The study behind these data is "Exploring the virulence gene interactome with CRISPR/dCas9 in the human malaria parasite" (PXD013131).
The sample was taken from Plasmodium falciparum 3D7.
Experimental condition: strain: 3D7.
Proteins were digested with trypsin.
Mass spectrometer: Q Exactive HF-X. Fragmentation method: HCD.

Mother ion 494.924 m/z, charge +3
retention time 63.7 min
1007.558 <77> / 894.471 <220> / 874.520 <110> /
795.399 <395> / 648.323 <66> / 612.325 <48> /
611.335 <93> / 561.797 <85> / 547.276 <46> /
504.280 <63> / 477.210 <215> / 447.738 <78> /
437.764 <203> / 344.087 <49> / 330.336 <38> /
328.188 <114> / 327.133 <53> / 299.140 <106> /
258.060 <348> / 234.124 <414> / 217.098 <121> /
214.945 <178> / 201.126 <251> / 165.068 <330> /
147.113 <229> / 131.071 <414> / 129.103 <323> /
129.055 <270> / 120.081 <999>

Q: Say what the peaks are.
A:
y1 147.113
y5 648.323
y6 795.399
y7 894.471
y7^2 447.738
y8 1007.558
y8^2 504.280
y9^2 561.797
y10^2 611.335
y1-18 129.103
a2 234.124
internal VDI 328.188
Imm-F 120.081

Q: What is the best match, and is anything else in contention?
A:
  NFVDIVFERESK - firm

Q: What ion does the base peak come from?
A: The peak at m/z 120.081 comes from Imm-F, that is, the immonium ion of phenylalanine.

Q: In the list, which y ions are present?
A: y1, y5, y6, y7, y8, y9 and y10.